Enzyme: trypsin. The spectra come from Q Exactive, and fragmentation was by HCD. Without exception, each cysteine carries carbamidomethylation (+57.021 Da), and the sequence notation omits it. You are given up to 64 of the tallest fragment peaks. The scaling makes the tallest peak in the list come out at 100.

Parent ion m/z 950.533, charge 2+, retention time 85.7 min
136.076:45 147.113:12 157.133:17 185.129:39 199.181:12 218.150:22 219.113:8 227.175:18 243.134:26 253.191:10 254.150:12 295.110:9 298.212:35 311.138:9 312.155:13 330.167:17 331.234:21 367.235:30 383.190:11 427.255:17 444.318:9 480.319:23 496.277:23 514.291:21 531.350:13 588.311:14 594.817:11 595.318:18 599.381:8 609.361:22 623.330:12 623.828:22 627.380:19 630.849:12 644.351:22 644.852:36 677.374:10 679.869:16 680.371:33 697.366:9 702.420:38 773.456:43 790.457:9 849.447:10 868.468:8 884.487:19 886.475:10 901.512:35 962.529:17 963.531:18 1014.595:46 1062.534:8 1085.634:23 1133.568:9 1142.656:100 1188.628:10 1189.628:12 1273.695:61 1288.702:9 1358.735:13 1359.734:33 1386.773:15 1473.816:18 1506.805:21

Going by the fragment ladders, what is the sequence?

In neutral form, the 2+ precursor at m/z 950.533 has a mass of 1899.051 Da.

For the y series, read from the C-terminus and start from water plus a proton (19.018):
y1 147.113: +128.095 = K
y2 218.150: +71.037 = A
y3 331.234: +113.084 = L/I
y4 444.318: +113.084 = L/I
y5 531.350: +87.032 = S
y7 702.420: +171.070 = a gap that could be G + N
y8 773.456: +71.036 = A
y9 901.512: +128.056 = Q
y10 1014.595: +113.083 = L/I
y11 1085.634: +71.039 = A
y12 1142.656: +57.022 = G
y13 1273.695: +131.039 = M
y14 1386.773: +113.078 = L/I
y15 1473.816: +87.043 = S
Taking the last y ion from MH+ leaves 426.24 = an unread stretch

The b series is read from the N-terminus and starts from a proton (1.007):
b2 185.129: +184.122 = a gap that could be A + L/I
b3 298.212: +113.083 = L/I
b4 427.255: +129.043 = E
b5 514.291: +87.036 = S
b6 627.380: +113.089 = L/I
b(n) 886.475: +259.095 = a gap that could be C(+57.02) + V, or M + Q

Sequence with mass gaps: <184.122>LESLMGALQA<171.070>SLLAK. L = Leu or Ile.

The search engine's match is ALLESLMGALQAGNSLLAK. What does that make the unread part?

- AL: calculated 184.121, observed 184.122
- GN: calculated 171.064, observed 171.070
Peptide mass: 1899.050 Da (calculated).

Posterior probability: 99%
Fragment annotation:
y1	147.113
y2	218.150
y3	331.234
y4	444.318
y5	531.350
y7	702.420
y8	773.456
y9	901.512
y10	1014.595
y11	1085.634
y12	1142.656
y13	1273.695
y14	1386.773
y15	1473.816
b2	185.129
b3	298.212
b4	427.255
b5	514.291
b6	627.380
b9	886.475
y9-17	884.487
b5-18	496.277
b6-18	609.361
b9-18	868.468
a2	157.133
a6	599.381
internal LL-28	199.181
internal LL	227.175
internal LE	243.134
internal LES-18	312.155
internal LES	330.167